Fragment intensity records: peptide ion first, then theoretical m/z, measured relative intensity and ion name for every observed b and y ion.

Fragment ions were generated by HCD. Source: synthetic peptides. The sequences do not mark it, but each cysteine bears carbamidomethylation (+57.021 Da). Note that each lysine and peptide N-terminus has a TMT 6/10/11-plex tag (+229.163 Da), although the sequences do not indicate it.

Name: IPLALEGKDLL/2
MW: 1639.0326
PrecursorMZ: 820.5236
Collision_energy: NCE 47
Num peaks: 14
343.254 999 b1
440.307 100 b2
544.332 40 y8++
553.391 110 b3
624.428 90 b4
717.471 50 y4
737.512 30 b5
774.492 180 y5
866.555 10 b6
903.535 90 y6
1016.619 50 y7
1087.656 50 y8
1200.740 10 y9
1297.793 50 y10

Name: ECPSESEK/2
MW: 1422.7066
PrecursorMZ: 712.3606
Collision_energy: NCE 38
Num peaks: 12
359.213 999 b1
376.276 729 y1
505.318 200 y2
519.243 869 b2
533.258 180 y7++
592.350 539 y3
721.393 170 y4
808.425 100 y5
832.371 340 b5
905.478 929 y6
1048.445 280 b7
1065.508 340 y7

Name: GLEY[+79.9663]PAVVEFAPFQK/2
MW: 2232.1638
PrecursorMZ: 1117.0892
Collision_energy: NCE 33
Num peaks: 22
287.192 120 b1
376.276 380 y1
400.276 220 b2
504.334 140 y2
529.318 450 b3
651.403 40 y3
748.456 999 y4
772.348 599 b4
819.493 310 y5
869.401 50 b5
940.438 160 b6
966.561 200 y6
1039.506 310 b7
1095.604 220 y7
1138.575 170 b8
1194.672 210 y8
1267.617 150 b9
1293.740 50 y9
1414.686 140 b10
1461.830 280 y11
1485.723 210 b11
1704.860 60 y12

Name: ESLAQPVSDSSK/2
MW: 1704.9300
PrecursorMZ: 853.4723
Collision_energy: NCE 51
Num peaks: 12
359.213 729 b1
376.276 110 y1
446.245 999 b2
463.308 70 y2
550.340 140 y3
559.329 470 b3
630.366 230 b4
665.367 20 y4
752.399 50 y5
758.425 70 b5
851.467 10 y6
948.520 20 y7

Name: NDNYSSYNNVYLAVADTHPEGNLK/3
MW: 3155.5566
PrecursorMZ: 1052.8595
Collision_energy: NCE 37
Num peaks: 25
344.213 40 b1
376.276 320 y1
443.763 80 y6++
459.240 190 b2
489.360 70 y2
512.293 30 y7++
562.817 20 y8++
573.283 130 b3
603.403 40 y3
620.330 20 y9++
660.424 240 y4
736.346 170 b4
789.467 90 y5
823.378 160 b5
886.520 999 y6
910.410 170 b6
1023.578 60 y7
1073.474 70 b7
1124.626 70 y8
1187.517 70 b8
1239.653 40 y9
1301.560 130 b9
1310.690 60 y10
1400.628 60 b10
1563.691 30 b11

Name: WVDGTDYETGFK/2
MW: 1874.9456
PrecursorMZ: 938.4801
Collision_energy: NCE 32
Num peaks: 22
376.276 380 y1
416.250 539 b1
515.318 270 b2
523.344 120 y2
580.366 290 y3
630.345 999 b3
681.413 360 y4
687.366 60 b4
788.414 70 b5
810.456 130 y5
903.441 470 b6
973.519 460 y6
1066.504 90 b7
1088.546 100 y7
1189.594 50 y8
1195.547 160 b8
1246.615 619 y9
1296.595 50 b9
1353.616 60 b10
1361.642 240 y10
1460.711 230 y11
1500.684 80 b11

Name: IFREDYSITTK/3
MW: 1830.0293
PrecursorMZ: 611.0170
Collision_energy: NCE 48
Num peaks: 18
323.716 340 b3++
343.254 959 b1
376.276 739 y1
388.237 120 b4++
445.750 999 b5++
477.323 480 y2
490.323 390 b2
527.282 60 b6++
570.798 120 b7++
578.371 460 y3
646.424 20 b3
691.455 80 y4
775.466 20 b4
778.487 70 y5
890.493 160 b5
941.551 30 y6
1053.557 20 b6
1140.589 30 b7

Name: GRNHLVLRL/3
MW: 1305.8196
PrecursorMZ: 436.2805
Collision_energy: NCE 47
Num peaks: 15
132.102 111 y1
222.150 311 b2++
279.172 178 b3++
287.192 178 b1
288.203 488 y2
347.701 710 b4++
404.243 422 b5++
443.293 133 b2
453.777 111 b6++
500.355 999 y4
557.336 67 b3
613.440 244 y5
694.395 111 b4
750.498 67 y6
864.541 22 y7

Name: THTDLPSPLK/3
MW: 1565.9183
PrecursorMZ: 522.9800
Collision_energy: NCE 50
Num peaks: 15
234.642 350 b2++
285.166 190 b3++
293.710 110 y3++
331.218 370 b1
342.679 679 b4++
376.276 999 y1
399.221 20 b5++
468.277 360 b2
489.360 539 y2
569.324 60 b3
586.413 400 y3
673.445 140 y4
684.351 569 b4
770.497 40 y5
797.435 30 b5